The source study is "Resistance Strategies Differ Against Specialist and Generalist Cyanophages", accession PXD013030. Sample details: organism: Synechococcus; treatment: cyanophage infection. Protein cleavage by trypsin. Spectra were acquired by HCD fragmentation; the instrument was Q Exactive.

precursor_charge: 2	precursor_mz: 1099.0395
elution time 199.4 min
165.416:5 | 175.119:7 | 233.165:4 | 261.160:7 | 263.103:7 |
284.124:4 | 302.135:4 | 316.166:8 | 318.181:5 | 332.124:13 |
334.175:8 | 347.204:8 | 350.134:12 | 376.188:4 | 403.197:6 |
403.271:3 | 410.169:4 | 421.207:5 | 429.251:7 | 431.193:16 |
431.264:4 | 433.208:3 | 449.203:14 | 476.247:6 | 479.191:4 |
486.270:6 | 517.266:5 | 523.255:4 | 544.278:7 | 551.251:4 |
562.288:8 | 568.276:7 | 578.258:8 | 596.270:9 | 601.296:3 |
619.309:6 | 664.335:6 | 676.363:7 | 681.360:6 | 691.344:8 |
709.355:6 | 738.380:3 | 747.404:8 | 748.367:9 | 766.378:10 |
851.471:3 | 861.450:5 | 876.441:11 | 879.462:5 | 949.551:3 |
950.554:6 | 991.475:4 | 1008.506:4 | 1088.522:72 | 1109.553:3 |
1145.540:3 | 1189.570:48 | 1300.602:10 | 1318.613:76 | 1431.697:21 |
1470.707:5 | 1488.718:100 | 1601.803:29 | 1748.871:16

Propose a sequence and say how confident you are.
#1 FDSVFLGIETPDEASLETAR, confident

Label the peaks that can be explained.
y1 at 175.119, y3 at 347.204, y4 at 476.247, y6 at 676.363, y7 at 747.404, y8 at 876.441, y9 at 991.475, y10 at 1088.522, y11 at 1189.570, y12 at 1318.613, y13 at 1431.697, y14 at 1488.718, y15 at 1601.803, y16 at 1748.871, b2 at 263.103, b3 at 350.134, b4 at 449.203, b5 at 596.270, b6 at 709.355, b7 at 766.378, b8 at 879.462, b9 at 1008.506, b10 at 1109.553, y12-H2O at 1300.602, y14-H2O at 1470.707, b3-H2O at 332.124, b4-H2O at 431.193, b5-H2O at 578.258, b6-H2O at 691.344, b7-H2O at 748.367, b8-H2O at 861.450, a4 at 421.207, a5 at 568.276, a6 at 681.360, a7 at 738.380, a8 at 851.471, internal FL-CO at 233.165, internal FL at 261.160, internal DSV-H2O at 284.124, internal DSV at 302.135, internal SVF-H2O at 316.166, internal FLG at 318.181, internal SVF at 334.175, internal FLGI at 431.264